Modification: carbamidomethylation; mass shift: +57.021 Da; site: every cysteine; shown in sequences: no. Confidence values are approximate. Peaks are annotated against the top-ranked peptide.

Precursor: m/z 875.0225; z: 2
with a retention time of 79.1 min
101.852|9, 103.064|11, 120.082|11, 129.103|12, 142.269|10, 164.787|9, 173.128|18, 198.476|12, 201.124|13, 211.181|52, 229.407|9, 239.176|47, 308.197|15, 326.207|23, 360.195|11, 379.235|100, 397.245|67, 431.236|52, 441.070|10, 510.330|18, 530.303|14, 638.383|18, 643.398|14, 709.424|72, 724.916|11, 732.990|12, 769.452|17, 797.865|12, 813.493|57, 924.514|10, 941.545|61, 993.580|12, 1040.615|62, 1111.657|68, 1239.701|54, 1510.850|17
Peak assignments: y3 (360.195), y4 (431.236), y5 (530.303), y6 (643.398), y8 (813.493), y9 (941.545), y10 (1040.615), y11 (1111.657), y12 (1239.701), y15 (1510.850), b2 (239.176), b3 (326.207), b4 (397.245), b5 (510.330), b6 (638.383), b7 (709.424), b10 (993.580), y9-NH3 (924.514), b3-H2O (308.197), b4-H2O (379.235), a2 (211.181), LS-CO internal (173.128), LS internal (201.124)
Peptide call: (+26)-VLSALQAVQGLLVAQGR
How sure: probable, 85%
Competing matches: something unlisted (unlikely, 15%)
Modifications: an acetaldehyde adduct on the N-terminus
Theoretical neutral mass: 1748.0309 Da
Backbone bonds with an ion: 13 of 16
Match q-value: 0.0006
Organism: Homo sapiens
Observed mass: 1748.030 Da

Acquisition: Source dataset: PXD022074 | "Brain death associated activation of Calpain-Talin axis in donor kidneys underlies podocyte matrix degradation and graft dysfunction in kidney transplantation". Organism(s): Homo sapiens. Conditions of this sample: run type: fraction series; material: kidney cortex biopsy, pooled; fraction: gel slice 12. Proteins were subjected to digestion with trypsin. The instrument used was Q Exactive HF.